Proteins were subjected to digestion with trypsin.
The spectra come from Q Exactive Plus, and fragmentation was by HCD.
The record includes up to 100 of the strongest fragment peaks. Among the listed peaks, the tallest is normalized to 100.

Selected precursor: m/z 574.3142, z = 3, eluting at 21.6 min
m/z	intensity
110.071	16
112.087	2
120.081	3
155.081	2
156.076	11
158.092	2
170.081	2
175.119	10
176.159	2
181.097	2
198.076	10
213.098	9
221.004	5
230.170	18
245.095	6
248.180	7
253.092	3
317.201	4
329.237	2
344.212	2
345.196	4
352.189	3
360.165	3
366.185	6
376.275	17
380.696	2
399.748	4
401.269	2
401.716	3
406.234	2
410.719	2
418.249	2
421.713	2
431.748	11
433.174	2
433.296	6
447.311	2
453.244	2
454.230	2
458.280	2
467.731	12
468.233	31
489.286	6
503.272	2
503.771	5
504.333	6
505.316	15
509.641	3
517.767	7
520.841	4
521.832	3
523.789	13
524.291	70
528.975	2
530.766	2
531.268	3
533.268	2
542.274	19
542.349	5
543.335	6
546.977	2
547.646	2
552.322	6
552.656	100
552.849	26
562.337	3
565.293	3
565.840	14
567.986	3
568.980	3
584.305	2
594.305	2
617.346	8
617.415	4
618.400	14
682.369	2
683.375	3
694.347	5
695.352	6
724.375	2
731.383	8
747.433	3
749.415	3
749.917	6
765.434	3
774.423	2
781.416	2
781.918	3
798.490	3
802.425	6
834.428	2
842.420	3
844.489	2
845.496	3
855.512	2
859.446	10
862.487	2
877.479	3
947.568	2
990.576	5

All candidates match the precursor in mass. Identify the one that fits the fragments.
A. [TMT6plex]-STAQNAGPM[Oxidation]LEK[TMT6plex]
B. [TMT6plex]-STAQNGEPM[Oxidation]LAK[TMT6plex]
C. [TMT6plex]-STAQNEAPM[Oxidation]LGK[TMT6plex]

Pick A, [TMT6plex]-STAQNAGPM[Oxidation]LEK[TMT6plex]. b and y ions matched to peaks: 13 for A, 7 for B and 7 for C.

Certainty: confident
Assignments: {"376.275": "y1", "505.316": "y2", "618.400": "y3", "765.434": "y4", "862.487": "y5", "431.748": "y5²⁺", "317.201": "b1", "418.249": "b2", "489.286": "b3", "617.346": "b4", "731.383": "b5", "802.425": "b6", "859.446": "b7", "798.490": "y5-CH4SO", "399.748": "y5-CH4SO²⁺", "855.512": "y6-CH4SO", "842.420": "b7-NH3", "774.423": "a6", "230.170": "whole tag"}